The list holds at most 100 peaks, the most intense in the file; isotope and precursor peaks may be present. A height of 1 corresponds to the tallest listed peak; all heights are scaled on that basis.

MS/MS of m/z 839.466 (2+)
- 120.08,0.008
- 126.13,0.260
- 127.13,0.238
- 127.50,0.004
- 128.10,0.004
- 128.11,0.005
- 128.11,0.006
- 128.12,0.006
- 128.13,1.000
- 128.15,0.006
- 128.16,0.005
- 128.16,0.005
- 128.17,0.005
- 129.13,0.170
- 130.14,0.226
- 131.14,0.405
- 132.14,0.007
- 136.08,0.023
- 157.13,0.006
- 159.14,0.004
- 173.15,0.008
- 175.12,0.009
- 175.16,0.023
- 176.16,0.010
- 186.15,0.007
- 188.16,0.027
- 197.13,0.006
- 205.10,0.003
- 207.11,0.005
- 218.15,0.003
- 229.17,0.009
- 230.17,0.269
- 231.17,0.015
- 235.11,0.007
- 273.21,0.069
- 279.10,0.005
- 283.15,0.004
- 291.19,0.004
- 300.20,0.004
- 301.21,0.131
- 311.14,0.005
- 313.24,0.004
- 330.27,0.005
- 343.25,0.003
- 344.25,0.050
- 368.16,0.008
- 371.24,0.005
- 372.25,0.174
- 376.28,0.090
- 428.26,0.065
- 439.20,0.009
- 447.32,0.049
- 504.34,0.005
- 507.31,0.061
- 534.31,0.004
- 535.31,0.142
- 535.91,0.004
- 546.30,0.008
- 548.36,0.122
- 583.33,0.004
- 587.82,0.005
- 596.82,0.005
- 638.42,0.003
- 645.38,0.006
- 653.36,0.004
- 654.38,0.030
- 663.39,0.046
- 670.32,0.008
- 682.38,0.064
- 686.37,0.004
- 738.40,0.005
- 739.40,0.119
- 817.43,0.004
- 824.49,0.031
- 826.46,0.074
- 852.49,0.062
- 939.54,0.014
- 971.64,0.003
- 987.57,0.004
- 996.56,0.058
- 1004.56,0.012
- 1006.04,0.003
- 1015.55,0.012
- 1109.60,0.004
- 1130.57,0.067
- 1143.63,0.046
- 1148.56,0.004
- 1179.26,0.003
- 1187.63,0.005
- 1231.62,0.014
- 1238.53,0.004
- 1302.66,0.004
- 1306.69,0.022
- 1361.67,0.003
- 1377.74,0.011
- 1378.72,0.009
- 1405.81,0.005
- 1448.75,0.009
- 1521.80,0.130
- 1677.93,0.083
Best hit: [TMT6plex]-AAYFGIYDTAK[TMT6plex]
Confidence in the match: 99%
Competing matches: none
Calculated monoisotopic mass: 1676.9180 Da
Bond coverage: 10 of 10
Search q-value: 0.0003
Source protein: ADP/ATP translocase 2 (Slc25a5, P51881)
Location: 189-199
Species: Mus musculus
Order not shown by the fragments: none
Marked peaks:
120.08  imm. F
126.13  tag reporter
127.13  tag reporter
128.13  tag reporter
129.13  tag reporter
130.14  tag reporter
131.14  tag reporter
132.14  tag reporter 13C
136.08  imm. Y
205.10  FG internal
207.11  AY-CO internal
230.17  whole tag
231.17  whole tag 13C
235.11  AY internal
273.21  a(1)+
279.10  YD internal
301.21  b(1)+
344.25  a(2)+
368.16  YFG internal
372.25  b(2)+
376.28  y(1)+
439.20  AYFG internal
447.32  y(2)+
507.31  a(3)+
535.31  b(3)+
548.36  y(3)+
645.38  y(4)-H2O+
654.38  a(4)+
663.39  y(4)+
682.38  b(4)+
739.40  b(5)+
824.49  a(6)+
826.46  y(5)+
852.49  b(6)+
939.54  y(6)+
996.56  y(7)+
1015.55  b(7)+
1130.57  b(8)+
1143.63  y(8)+
1231.62  b(9)+
1302.66  b(10)+
1306.69  y(9)+
1377.74  y(10)+
1677.93  p+

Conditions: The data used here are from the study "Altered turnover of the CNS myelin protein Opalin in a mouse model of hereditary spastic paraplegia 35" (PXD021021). The analysed material came from Mus musculus. Recorded for this sample: material: brain myelin; mixed conditions: wild type and FA2H knockout at 6, 13 and 17 months. Digestion of the proteins employed trypsin. The peptides were measured on LTQ Orbitrap Velos. Charge deconvolution was applied to those fragments whose charge was readable.